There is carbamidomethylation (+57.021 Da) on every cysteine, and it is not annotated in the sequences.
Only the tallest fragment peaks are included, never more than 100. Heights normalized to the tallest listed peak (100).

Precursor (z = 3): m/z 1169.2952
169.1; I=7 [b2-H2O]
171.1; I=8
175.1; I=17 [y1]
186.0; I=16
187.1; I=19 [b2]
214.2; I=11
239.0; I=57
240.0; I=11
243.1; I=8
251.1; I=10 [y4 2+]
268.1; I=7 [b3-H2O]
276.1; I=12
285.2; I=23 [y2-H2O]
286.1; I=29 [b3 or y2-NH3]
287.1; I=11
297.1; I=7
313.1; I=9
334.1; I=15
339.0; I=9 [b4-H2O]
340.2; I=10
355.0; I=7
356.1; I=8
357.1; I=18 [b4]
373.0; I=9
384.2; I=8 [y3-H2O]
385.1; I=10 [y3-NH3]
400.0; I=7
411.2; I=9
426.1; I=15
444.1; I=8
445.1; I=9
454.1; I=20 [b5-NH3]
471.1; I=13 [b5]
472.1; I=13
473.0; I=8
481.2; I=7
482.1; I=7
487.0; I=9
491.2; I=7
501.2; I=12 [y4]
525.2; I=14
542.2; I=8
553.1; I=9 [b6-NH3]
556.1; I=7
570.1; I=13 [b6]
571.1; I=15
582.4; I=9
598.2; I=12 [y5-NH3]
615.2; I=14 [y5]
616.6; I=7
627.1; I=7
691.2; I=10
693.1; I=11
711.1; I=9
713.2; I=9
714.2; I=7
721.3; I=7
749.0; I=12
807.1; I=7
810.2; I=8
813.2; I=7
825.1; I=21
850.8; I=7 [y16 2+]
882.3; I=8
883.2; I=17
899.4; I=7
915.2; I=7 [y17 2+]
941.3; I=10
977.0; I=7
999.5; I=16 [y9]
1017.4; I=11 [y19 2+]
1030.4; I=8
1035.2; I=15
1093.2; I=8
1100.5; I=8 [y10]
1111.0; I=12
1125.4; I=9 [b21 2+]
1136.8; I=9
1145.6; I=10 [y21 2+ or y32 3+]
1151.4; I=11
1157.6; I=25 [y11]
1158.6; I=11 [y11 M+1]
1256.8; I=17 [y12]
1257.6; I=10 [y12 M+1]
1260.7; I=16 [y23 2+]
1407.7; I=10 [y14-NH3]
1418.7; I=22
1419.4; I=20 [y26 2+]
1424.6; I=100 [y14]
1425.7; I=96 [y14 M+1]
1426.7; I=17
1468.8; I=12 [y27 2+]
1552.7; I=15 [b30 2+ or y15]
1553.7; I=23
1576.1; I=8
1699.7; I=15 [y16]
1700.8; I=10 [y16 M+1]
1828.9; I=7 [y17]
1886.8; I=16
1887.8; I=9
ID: ADVANVVGFIDDQQ[Deamidated]FGEFKPAVGTTALVNVVKR 0.35 or ADVANVVGFIDDQ[Deamidated]QFGEFKPAVGTTALVNVVKR 0.35 or ADVANVVGFIDDQQFGEFKPAVGTTALVNVVKR picked at isotope +1 0.10

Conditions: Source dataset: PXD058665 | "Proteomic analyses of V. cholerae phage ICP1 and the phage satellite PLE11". The study's record names Vibrio cholerae O1 biovar El Tor str. N16961 and Vibrio phage ICP1_2006_E. Experimental condition: strain: ICP1_2006_Dha_E deltaCRISPR deltacas2-3; material: purified ICP1 virions; genotype: PLE-negative host; treatment: infection with ICP1_2006_Dha_E deltaCRISPR deltacas2-3 at MOI 2.5. Enzyme used for proteolysis: trypsin. Setup: Orbitrap Fusion Lumos, HCD. Fragments were measured at unit resolution, so match them within 0.5 m/z.